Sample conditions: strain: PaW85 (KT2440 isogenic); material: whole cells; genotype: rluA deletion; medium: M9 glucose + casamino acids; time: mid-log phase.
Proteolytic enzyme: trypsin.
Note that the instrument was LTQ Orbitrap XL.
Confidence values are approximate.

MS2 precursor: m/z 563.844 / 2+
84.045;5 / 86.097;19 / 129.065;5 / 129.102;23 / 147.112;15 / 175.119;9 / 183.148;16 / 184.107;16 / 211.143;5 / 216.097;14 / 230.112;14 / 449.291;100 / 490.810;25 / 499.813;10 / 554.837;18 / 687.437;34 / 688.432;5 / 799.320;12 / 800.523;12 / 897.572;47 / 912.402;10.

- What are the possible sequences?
  1. AGTPLGLELKK	0.99

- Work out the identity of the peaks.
  y8^2 (449.291); y8 (897.572); y6 (687.437); y9-H2O^2 (490.810); y1-H2O (129.102); immonium L/I (86.097); precursor-H2O^2 (554.837); internal PL-CO (183.148); y1 (147.112); b3 (230.112); y7 (800.523); y9^2 (499.813); immonium E-H2O (84.045); internal PL (211.143); b2 (129.065)

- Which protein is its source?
  Adenylate kinase (adk, P0A136), residues 41 to 51.

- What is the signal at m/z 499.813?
  m/z 499.813 is assigned as y9^2, that is, the last 9 residues (TPLGLELKK), charge 2+.

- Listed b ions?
  b2 and b3.